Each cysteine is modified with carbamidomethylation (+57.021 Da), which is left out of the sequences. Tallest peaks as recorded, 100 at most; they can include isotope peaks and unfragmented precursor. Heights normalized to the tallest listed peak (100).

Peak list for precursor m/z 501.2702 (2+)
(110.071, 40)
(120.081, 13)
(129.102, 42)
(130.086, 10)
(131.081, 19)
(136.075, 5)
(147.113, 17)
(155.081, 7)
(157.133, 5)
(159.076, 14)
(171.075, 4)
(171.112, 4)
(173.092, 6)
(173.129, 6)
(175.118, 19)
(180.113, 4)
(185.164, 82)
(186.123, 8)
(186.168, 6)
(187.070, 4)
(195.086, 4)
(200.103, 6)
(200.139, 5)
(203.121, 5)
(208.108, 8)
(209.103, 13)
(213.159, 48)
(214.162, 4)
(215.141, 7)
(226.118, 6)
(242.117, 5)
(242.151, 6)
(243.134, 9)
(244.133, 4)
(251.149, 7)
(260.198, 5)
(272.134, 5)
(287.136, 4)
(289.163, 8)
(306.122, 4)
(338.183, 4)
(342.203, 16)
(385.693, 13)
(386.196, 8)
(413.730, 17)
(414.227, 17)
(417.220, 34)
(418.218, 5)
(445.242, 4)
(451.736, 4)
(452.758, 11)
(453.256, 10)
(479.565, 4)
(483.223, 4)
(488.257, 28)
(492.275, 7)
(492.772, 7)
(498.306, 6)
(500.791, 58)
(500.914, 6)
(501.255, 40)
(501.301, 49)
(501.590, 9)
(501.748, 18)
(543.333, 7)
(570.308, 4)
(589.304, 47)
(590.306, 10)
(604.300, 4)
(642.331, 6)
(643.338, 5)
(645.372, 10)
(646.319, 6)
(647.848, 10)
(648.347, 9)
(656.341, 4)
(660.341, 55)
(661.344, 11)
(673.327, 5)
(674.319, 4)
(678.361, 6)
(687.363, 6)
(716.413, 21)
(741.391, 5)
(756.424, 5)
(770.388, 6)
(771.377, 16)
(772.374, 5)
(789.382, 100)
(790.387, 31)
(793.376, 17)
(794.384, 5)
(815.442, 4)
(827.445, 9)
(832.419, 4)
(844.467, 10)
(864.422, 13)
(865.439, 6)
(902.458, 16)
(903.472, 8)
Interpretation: VLEATAGAGGR, probability 99%
Modified residues: none
Elemental formula: C41H72N14O15
Precursor mass error: -4.3 ppm
Share of listed intensity explained: 43%
Neutral mass: 1000.526 Da
Residues whose order the peaks leave open: G7-A8
Fragment assignments:
| m/z | ion |
|---|---|
| 155.081 | internal AT-H2O |
| 173.092 | internal AT |
| 175.118 | y1 |
| 185.164 | a2 |
| 186.168 | a2 M+1 |
| 200.103 | internal AGA |
| 213.159 | b2 |
| 214.162 | b2 M+1 |
| 215.141 | internal LE-CO |
| 243.134 | internal LE |
| 272.134 | y3-NH3 |
| 289.163 | y3 |
| 342.203 | b3 |
| 417.220 | y5 |
| 451.736 | y10 2+ |
| 488.257 | y6 |
| 589.304 | y7 |
| 590.306 | y7 M+1 |
| 642.331 | y8-H2O |
| 660.341 | y8 |
| 661.344 | y8 M+1 |
| 771.377 | y9-H2O |
| 772.374 | y9-H2O M+1 |
| 789.382 | y9 |
| 790.387 | y9 M+1 |
| 902.458 | y10 |

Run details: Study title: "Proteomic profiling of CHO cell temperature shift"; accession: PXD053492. The sample was obtained from Cricetulus griseus. Sample details: strain: CHO-K1 (monoclonal antibody producing); material: cells; medium: SFM-II; treatment: temperature shift to 31 °C. Protease used: trypsin. Measured on Orbitrap Eclipse (HCD).